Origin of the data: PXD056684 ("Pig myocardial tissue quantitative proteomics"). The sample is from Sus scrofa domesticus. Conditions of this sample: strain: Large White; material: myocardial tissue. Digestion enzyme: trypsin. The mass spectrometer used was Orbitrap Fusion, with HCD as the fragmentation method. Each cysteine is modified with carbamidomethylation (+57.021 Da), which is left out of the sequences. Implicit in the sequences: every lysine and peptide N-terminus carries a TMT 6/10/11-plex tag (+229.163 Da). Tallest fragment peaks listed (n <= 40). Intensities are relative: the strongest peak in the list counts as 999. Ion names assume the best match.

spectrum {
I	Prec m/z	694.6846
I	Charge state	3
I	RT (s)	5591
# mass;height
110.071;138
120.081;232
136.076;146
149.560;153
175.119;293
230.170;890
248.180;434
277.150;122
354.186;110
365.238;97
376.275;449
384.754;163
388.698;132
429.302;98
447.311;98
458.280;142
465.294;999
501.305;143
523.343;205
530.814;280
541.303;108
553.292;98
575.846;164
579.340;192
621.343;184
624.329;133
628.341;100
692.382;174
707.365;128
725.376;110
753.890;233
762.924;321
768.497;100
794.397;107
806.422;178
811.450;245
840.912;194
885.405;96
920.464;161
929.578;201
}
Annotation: 110.071 immonium H; 120.081 immonium F; 230.170 cleaved tag; 277.150 b3++; 354.186 b5-H2O++; 376.275 y1; 523.343 y2; 553.292 b3; 624.329 b4; 707.365 b5-H2O; 725.376 b5; 885.405 b6
Possible peptides: {"HDAATCFVDAGNAFK": "highly likely"}
Formula: C86[13C]8H142N22[15N]2O27S
Calculated mass: 2081.0406 Da
Precursor mass error: -4.1 ppm
Intensity explained: 32%
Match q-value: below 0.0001